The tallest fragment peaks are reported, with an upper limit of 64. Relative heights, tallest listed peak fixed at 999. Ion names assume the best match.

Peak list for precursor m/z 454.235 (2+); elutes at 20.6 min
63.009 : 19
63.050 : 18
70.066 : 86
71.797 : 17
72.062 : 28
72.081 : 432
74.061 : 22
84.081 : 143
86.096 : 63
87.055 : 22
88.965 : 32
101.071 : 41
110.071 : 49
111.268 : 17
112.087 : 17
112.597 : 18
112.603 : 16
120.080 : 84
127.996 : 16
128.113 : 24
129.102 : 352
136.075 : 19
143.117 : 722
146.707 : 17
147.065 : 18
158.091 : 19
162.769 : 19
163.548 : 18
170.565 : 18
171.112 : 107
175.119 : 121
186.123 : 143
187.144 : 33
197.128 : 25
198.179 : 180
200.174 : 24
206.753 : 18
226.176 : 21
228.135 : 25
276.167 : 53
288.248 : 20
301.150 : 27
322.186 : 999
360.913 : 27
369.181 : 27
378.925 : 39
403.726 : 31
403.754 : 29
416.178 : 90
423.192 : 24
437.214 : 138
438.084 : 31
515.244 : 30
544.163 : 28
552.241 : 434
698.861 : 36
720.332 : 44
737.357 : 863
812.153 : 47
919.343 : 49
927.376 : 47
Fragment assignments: 175.12 (y(1) +R) | 322.19 (y(2) +F) | 437.21 (y(3) +D) | 552.24 (y(4) +D) | 737.36 (y(6) +GK) | 369.18 (y(6)++) | 171.11 (b(2) +AV) | 228.14 (b(3) +G) | 158.09 (y(1)-NH3) | 720.33 (y(6)-NH3) | 143.12 (a(2)) | 186.12 (internal-GK) | 301.15 (internal-GKD) | 416.18 (internal-GKDD) | 72.08 (V immonium) | 84.08 (K-NH3 immonium) | 112.09 (R-NH3 immonium) | 120.08 (F immonium)
ID: AVGKDDFR, near certain
Share of listed intensity explained: 72%
Backbone bonds with an ion: 6 of 7
Protein: dihydropyrimidinase (G4VES1)
Residues: 348-355
Species: Schistosoma mansoni
Observed mass: 906.455 Da
Order not fixed by the main ion series: A1-V2

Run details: The sample material stems from Schistosoma mansoni. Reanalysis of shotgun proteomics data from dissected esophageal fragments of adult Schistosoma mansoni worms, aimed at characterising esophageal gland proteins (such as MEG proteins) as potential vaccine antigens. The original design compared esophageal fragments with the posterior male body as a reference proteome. Sample details: material: esophageal fragment of adult worm; time: adult, 45 days after mouse infection. Digestion protease: trypsin. Mass spectrometer used: Q Exactive HF.